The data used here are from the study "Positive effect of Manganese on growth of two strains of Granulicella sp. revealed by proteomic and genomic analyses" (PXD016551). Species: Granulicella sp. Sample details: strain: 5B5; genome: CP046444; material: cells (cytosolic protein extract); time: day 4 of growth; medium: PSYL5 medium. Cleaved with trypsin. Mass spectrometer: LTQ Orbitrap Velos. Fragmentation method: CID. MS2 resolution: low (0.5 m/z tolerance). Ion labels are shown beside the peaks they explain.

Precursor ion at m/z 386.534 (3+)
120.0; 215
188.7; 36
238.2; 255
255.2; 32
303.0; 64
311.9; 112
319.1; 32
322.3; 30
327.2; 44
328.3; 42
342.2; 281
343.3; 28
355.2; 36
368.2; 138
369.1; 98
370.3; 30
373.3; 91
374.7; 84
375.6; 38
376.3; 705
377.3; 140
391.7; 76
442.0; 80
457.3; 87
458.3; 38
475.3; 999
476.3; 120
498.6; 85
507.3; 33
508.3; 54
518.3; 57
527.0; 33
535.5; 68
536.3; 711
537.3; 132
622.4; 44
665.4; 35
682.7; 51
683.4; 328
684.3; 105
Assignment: no reliable match
Measured neutral mass: 1156.580 Da